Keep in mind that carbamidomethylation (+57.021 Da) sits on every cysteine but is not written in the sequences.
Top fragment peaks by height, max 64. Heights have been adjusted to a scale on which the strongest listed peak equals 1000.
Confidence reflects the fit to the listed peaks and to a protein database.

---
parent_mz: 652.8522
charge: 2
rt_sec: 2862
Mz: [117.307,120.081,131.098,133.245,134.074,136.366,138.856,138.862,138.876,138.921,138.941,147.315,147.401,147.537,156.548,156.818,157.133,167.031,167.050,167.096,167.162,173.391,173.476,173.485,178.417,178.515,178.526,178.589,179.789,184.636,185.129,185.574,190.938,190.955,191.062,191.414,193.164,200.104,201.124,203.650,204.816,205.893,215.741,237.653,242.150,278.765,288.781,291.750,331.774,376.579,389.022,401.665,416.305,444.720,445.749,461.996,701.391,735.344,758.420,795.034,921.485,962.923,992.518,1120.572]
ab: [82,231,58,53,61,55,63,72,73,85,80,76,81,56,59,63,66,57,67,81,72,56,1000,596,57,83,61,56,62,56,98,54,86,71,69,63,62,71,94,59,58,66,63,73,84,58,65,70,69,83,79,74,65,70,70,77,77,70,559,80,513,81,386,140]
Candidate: LAGAAYGAEQVVR, 99%
Modifications: none | Formula: C57H93N17O18 | Precursor mass error: +1.1 ppm | Explained intensity: 27% | Bond coverage: 6 of 12 | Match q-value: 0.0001 | Protein match: Spore coat polysaccharide biosynthesis protein spsF (spsF, Q72F64) | Position in protein: 84-96 | Species: Nitratidesulfovibrio vulgaris
Ions assigned: 157.13 a2; 185.13 b2; 200.10 internal-AGA; 242.15 b3; 701.39 y6; 758.42 y7; 921.49 y8; 992.52 y9; 1120.57 y11

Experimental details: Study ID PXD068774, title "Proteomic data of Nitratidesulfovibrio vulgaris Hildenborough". The sample was sourced from Nitratidesulfovibrio vulgaris str. Hildenborough. Experimental condition: strain: Hildenborough DSM 644; material: whole cell pellet; treatment: no sulfamethoxazole; dose: 0 µM; medium: hydrogen, acetate, sulfate; time: day 31, late stationary phase; extract: tryptic digest of crude extract. The digestion used trypsin. Mass spectrometer: Orbitrap Fusion. Fragmentation method: HCD.